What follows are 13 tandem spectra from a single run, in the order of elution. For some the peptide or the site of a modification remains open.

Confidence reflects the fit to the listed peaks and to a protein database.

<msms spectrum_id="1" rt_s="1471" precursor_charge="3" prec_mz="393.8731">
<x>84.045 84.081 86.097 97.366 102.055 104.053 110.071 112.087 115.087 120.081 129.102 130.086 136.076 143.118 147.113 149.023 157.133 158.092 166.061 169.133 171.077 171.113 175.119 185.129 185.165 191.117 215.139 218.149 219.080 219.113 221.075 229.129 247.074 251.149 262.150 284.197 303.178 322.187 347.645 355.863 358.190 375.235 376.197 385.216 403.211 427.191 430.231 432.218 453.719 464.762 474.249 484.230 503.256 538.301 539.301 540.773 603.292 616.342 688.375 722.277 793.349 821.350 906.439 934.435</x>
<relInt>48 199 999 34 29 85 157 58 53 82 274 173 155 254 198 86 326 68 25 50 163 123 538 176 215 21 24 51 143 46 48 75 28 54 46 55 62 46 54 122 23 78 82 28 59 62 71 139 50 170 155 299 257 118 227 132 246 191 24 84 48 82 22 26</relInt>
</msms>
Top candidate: none found
Some peaks fit a peptide that may have been co-isolated: GLLAEGAR [z=2] - b2 171.113, y1 175.119, b3 284.197, y3 303.178, y4 432.218, y5 503.256, y6 616.342

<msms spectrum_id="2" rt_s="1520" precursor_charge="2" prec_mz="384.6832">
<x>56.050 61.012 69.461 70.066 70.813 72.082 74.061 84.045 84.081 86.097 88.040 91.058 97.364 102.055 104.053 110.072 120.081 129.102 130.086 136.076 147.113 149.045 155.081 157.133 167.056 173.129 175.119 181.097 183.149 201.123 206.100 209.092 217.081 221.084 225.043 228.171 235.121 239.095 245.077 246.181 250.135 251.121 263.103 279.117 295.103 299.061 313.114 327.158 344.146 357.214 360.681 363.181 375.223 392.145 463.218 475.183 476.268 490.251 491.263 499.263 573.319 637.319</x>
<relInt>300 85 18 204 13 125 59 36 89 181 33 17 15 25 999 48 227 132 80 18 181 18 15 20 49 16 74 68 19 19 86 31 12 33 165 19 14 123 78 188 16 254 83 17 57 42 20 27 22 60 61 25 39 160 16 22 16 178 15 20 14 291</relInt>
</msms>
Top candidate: no reliable match

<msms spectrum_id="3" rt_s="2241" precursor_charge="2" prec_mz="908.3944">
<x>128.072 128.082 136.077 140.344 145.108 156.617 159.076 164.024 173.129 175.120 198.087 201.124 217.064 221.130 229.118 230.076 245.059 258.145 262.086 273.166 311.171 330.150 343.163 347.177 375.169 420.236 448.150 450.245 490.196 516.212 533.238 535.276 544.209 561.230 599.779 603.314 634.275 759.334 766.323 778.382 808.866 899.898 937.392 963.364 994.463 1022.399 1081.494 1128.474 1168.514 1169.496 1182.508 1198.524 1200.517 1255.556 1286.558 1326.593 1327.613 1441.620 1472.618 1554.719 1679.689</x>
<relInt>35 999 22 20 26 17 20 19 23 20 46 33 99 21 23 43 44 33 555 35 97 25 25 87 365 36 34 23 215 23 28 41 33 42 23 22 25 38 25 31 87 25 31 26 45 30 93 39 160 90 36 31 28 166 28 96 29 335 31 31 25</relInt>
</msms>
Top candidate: RDCDAEEIYAATDTSR, very low
Ion assignments:
Y immonium: 136.077
y1: 175.120
precursor-17^2: 899.898
y11: 1255.556
y12: 1326.593
y13: 1441.620

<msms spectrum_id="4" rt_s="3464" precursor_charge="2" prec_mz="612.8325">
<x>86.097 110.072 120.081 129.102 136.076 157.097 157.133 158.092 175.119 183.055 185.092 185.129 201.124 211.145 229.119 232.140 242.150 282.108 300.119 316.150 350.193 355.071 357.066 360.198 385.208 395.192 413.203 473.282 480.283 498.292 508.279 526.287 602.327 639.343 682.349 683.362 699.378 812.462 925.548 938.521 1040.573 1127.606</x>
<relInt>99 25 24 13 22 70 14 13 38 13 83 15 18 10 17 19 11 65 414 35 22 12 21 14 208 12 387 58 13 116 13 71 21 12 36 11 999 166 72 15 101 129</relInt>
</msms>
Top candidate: PSDLLPELQGR, fairly high
Modifications: none
Ion assignments:
L/I immonium: 86.097
a2: 157.097
y1-17: 158.092
y1: 175.119
b2: 185.092
internal DL-28: 201.124
internal LP: 211.145
internal DL: 229.119
y2: 232.140
internal LQ: 242.150
b3-18: 282.108
b3: 300.119
internal SDL: 316.150
y6^2: 350.193
y3: 360.198
a4: 385.208
b4-18: 395.192
b4: 413.203
y4: 473.282
a5: 498.292
b5-18: 508.279
b5: 526.287
y5: 602.327
y6-17: 682.349
y6: 699.378
y7: 812.462
y8: 925.548
y9: 1040.573
y10: 1127.606

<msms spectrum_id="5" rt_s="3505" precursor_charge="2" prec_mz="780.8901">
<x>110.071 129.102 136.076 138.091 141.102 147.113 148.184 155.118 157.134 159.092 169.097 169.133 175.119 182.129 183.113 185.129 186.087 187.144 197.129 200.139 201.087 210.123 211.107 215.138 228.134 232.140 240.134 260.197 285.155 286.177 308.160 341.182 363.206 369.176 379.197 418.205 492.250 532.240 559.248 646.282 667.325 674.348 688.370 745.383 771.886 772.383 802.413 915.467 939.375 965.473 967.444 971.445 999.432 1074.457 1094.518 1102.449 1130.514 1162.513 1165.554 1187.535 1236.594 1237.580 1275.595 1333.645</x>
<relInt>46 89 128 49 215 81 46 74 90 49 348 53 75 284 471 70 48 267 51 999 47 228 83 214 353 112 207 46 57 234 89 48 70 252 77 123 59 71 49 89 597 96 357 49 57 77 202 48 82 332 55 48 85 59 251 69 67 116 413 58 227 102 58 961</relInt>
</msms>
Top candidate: QVPAAEYNPVECIK, fairly high
Ion assignments:
y1-18: 129.102
Y immonium: 136.076
internal PA-28: 141.102
y1: 147.113
internal PA: 169.097
internal VP-28: 169.133
internal VP: 197.129
a2: 200.139
internal AE: 201.087
b2-18: 210.123
b2-17: 211.107
b2: 228.134
internal PAA: 240.134
y2: 260.197
b3-17: 308.160
y3: 363.206
internal PAAE: 369.176
b4-17: 379.197
y4: 492.250
internal PAAEY: 532.240
internal PAAEYN: 646.282
y12^2: 667.325
y6: 688.370
precursor-18^2: 771.886
precursor-17^2: 772.383
y7: 802.413
y8: 965.473
y9: 1094.518
y10: 1165.554
y11: 1236.594
y12: 1333.645

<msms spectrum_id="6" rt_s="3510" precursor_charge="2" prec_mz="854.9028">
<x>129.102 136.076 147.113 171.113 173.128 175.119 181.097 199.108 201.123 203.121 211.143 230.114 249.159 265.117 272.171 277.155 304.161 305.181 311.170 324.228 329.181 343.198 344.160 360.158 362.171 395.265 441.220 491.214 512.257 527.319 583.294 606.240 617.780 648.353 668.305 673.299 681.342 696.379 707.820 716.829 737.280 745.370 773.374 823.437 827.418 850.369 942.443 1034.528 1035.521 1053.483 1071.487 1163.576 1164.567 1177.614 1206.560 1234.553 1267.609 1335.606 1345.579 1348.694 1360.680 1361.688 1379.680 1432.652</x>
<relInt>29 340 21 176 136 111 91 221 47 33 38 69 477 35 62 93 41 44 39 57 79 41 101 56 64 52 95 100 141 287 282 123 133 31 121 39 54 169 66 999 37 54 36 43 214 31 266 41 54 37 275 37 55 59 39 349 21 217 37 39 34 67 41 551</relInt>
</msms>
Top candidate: YIPTYEDMLAAHER, high
Modifications: none | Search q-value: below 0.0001
Ion assignments:
Y immonium: 136.076
internal PT-28: 171.113
y1: 175.119
internal PT-18: 181.097
internal PT: 199.108
internal IP: 211.143
a2: 249.159
internal TY: 265.117
b2: 277.155
y2: 304.161
internal PTY-18: 344.160
internal DML: 360.158
internal PTY: 362.171
y3: 441.220
internal PTYE: 491.214
y4: 512.257
y5: 583.294
internal PTYED: 606.240
y10^2: 617.780
y11^2: 668.305
y6: 696.379
y12-18^2: 707.820
y12^2: 716.829
internal PTYEDM: 737.280
y13^2: 773.374
y7: 827.418
y8: 942.443
y9-18: 1053.483
y9: 1071.487
y10: 1234.553
y11: 1335.606
y12: 1432.652

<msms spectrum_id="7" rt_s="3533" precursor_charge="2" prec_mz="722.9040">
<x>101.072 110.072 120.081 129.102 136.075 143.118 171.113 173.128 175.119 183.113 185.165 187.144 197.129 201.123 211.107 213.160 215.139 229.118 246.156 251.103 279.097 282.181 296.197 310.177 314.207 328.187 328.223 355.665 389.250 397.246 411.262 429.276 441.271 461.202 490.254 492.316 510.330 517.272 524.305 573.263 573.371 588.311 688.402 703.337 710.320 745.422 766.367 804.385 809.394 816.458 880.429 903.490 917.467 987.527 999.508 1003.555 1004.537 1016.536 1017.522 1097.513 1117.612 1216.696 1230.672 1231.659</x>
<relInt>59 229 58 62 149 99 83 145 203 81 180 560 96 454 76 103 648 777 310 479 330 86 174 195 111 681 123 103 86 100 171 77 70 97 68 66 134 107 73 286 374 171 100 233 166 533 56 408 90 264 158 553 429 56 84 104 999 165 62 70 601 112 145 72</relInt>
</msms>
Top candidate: unidentified

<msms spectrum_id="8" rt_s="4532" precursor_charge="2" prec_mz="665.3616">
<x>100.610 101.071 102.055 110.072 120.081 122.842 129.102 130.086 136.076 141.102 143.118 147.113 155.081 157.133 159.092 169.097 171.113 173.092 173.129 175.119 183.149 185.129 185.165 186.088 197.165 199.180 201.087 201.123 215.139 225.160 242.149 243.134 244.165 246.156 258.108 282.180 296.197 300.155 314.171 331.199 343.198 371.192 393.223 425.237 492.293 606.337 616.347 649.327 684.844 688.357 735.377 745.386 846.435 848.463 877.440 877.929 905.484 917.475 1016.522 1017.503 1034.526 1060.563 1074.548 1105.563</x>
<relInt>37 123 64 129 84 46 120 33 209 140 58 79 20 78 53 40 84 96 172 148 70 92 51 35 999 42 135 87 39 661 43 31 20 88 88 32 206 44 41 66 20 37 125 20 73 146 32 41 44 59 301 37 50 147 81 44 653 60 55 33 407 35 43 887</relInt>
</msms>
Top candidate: unassigned
Some peaks fit a peptide that may have been co-isolated: TVYANQLQGVATEWVSPK [z=3] - y1 147.113, b2 201.123, y2 244.165, y3 331.199, y5 616.347, y6 745.386, y7 846.435, y8 917.475

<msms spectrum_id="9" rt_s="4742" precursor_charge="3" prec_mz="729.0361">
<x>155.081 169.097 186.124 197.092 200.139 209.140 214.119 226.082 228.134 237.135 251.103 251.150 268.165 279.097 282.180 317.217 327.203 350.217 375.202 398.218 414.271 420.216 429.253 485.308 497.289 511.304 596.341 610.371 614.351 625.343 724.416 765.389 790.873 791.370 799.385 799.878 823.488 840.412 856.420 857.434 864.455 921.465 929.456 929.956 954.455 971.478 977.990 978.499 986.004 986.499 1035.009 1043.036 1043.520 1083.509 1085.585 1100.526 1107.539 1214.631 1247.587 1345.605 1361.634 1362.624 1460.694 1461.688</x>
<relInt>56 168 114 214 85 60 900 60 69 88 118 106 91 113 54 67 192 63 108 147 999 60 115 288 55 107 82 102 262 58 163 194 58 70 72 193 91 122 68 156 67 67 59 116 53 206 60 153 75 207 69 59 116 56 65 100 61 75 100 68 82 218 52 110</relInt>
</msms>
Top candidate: unidentified
Some peaks fit a peptide that may have been co-isolated: VNLFIHVNFENQDEAPGLK [z=3] - b2 214.119, y3 317.217, b3 327.203, y4 414.271, y5 485.308, y6 614.351, b6 724.416, b7 823.488, y8 857.434, y9 971.478, y10 1100.526, y11 1247.587, y12 1361.634, y13 1460.694

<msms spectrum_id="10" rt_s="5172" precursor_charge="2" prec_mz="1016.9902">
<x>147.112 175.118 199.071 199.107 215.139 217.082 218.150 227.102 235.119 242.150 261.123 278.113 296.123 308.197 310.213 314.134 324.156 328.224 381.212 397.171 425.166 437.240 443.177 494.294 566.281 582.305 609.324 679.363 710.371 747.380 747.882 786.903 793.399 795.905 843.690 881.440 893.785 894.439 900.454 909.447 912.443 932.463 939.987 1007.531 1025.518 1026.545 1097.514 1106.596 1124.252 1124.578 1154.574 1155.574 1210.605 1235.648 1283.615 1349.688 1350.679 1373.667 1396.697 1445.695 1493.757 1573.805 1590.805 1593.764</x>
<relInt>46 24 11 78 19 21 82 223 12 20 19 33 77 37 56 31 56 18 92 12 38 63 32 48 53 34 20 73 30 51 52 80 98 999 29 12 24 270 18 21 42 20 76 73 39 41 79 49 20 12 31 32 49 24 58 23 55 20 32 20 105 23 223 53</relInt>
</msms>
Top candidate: no confident match
Some peaks fit a peptide that may have been co-isolated: LTLLDQNEVITPNPYFR [z=2] - y1 175.118, b2 215.139, b3 328.224, y4 582.305, y6 793.399, y8 1007.531, b9 1026.545, y9 1106.596, y10 1235.648, y11 1349.688

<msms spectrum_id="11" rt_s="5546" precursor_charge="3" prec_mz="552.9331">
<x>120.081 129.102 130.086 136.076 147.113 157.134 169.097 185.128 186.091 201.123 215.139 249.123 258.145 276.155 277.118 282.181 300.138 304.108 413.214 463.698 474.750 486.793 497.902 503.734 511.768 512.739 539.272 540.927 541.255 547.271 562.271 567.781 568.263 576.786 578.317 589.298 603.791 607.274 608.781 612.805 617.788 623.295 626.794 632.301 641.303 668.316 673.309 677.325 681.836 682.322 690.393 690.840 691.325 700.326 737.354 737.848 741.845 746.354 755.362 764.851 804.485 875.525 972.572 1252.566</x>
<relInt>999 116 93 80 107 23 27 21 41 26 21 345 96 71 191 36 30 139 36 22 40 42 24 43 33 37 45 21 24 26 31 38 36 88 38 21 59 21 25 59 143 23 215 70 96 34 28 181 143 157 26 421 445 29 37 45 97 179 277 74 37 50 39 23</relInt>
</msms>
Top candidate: none found

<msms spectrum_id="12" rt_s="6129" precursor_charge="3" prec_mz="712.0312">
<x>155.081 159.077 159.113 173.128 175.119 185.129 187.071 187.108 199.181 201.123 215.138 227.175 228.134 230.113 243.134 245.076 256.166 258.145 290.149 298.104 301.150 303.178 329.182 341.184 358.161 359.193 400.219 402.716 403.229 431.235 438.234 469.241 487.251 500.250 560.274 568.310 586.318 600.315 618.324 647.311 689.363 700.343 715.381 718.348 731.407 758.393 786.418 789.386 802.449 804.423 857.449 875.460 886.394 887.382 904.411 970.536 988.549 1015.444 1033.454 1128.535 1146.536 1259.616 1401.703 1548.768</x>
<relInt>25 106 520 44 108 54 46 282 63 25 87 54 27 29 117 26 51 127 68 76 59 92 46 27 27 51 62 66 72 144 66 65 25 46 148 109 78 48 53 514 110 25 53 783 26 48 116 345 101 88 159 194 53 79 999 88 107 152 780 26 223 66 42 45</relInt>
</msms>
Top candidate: none found

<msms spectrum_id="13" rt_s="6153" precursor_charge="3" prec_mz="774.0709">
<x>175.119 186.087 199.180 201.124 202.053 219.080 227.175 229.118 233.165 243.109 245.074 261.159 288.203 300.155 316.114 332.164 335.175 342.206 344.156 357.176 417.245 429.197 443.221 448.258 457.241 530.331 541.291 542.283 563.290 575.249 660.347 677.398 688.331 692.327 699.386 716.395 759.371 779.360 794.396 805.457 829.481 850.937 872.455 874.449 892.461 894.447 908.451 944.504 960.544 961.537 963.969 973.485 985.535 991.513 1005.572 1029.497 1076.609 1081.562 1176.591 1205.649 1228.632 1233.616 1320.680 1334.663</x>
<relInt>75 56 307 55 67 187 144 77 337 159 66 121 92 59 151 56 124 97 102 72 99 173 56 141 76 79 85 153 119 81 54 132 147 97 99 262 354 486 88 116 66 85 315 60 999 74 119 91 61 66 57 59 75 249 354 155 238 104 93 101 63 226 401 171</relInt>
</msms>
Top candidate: unidentified
Some peaks fit a peptide that may have been co-isolated: LFNQDIMDLFHDIPNGTTVK [z=3] - b2 261.159, y7 716.395, y8 829.481, y9 944.504, y10 1081.562, y11 1228.632

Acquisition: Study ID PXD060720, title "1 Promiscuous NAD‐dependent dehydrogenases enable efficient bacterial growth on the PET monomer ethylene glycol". The sample material stems from Paracoccus denitrificans SD1. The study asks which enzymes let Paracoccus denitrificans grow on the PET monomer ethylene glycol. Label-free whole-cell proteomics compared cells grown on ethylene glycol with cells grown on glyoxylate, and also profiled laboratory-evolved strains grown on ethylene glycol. Recorded for this sample: material: cells. Proteins were digested with trypsin. Spectra were recorded on Orbitrap Exploris 480 using HCD fragmentation.